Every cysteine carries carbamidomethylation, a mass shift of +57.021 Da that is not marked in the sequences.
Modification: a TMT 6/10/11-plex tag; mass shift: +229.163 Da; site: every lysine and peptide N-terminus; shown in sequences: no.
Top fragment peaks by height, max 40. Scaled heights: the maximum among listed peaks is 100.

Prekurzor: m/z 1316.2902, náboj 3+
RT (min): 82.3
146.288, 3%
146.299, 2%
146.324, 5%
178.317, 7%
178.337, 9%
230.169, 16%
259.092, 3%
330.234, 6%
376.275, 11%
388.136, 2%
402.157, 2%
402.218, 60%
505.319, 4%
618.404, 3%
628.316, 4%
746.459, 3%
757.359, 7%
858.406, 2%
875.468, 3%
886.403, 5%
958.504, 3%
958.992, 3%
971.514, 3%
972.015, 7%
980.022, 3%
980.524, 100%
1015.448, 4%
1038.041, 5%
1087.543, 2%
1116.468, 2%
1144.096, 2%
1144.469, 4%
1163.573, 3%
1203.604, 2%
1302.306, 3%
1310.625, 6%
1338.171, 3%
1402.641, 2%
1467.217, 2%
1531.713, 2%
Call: GDPEEEEEEEEELVDPLTTVREQCEQLEK
Confidence: confident, 99%
Modified residues: only the fixed ones | Molecular formula: C159[13C]8H266N38[15N]2O67S | Calculated mass: 3945.8567 Da | Explained intensity: 80% | Bond coverage: 14 of 28 | Measured neutral mass: 3945.849 Da | Termini: one end was not made by the enzyme | Order not shown by the fragments: G1-D2, P3-E4, L13-V14, P16-L17, T18-E25
Peak assignments: y14 2+ (980.524), b2 (402.218), tag ion (230.169), y1 (376.275), b5 (757.359), y14-NH3 2+ (972.015), precursor-NH3 3+ (1310.625), b6 (886.403), y15 2+ (1038.041), b8 (1144.469), b4 (628.316), b7 (1015.448), y2 (505.319), y14-H2O 2+ (971.514), y4 (746.459), internal EE (259.092), y3 (618.404), y12 2+ (875.468), y17 2+ (1144.096), internal EEE (388.136), a6 (858.406)

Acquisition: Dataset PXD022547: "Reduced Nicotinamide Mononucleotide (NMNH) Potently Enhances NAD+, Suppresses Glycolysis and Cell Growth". In terms of species, the sample is from Homo sapiens. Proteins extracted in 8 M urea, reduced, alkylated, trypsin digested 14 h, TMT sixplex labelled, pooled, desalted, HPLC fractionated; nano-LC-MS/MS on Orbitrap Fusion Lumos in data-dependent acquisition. Recorded for this sample: material: cultured cells. The peptides result from digestion with trypsin. Acquisition details: instrument Orbitrap Fusion Lumos, fragmentation HCD.